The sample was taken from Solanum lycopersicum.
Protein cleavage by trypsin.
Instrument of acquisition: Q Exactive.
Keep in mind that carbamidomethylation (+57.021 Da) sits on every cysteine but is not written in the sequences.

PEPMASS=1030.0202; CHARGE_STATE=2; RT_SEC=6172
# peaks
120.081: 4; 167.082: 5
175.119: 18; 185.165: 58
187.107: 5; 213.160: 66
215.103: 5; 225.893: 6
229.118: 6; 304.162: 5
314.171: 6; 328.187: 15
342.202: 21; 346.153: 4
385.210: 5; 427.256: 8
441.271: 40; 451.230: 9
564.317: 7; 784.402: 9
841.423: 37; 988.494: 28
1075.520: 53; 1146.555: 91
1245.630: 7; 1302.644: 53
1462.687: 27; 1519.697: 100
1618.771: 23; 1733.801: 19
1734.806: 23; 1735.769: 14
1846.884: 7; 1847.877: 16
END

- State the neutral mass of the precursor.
  First m/z − 1.00728, then × 2: 2058.026 Da.

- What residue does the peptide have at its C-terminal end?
  That is arginine (R).

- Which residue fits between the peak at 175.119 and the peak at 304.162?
  The gap amounts to 129.043; the matching residue is glutamate (E) at residue mass 129.043.

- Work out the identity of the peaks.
  175.12 y1 +R; 304.16 y2 +E; 451.23 y3 +F; 564.32 y4 +L; 784.40 y6 +GY; 841.42 y7 +G; 988.49 y8 +F; 1075.52 y9 +S; 1146.56 y10 +A; 1245.63 y11 +V; 1302.64 y12 +G; 1462.69 y13 +C; 1519.70 y14 +G; 1618.77 y15 +V; 1733.80 y16 +D; 1846.88 y17 +L; 213.16 b2 +VI; 441.27 b4 +LD; 185.17 a2; 187.11 int DV-CO; 215.10 int DV; 229.12 int LD; 328.19 int LDV; 342.20 int ILD; 385.21 int LDVG; 120.08 immonium F; 1734.81 y16 13C; 1847.88 y17 13C

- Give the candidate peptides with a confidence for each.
  VILDVGCGVASFGGYLFER
Probability correct: 99%

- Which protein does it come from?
  Methyltransferase PMT26 (LOC101264521, A0A3Q7GLR8), residues 409 to 427 (not unique: other genes encoding it, 1).